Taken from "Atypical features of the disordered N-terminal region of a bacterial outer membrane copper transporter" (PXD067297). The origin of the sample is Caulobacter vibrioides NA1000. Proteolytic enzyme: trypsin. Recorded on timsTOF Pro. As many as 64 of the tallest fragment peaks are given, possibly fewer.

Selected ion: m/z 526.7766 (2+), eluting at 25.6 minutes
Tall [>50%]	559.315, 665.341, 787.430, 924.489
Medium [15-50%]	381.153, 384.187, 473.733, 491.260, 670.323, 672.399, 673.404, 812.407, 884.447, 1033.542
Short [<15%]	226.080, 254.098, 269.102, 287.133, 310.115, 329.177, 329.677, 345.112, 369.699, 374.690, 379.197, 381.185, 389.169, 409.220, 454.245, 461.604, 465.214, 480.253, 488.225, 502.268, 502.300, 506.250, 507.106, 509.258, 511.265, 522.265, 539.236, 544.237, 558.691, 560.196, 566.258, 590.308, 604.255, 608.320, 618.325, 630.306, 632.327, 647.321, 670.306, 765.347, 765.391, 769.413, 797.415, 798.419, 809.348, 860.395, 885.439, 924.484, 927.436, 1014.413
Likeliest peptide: AGHDIGDVIR
How sure: secure, 99%
Lower-ranked matches: none found
Elemental formula: C44H73N15O15; Mass error: -2.3 ppm; Backbone bonds with an ion: 7 of 9; Organism: Caulobacter vibrioides; Order not fixed by the main ion series: D7-V8, I9-R10
Explained peaks:
787.430  y7+
924.489  y8+
559.315  y5+
491.260  y9++
672.399  y6+
381.153  b4+
769.413  y7-H2O+
502.300  y4+
765.347  b8+
310.115  int. GHD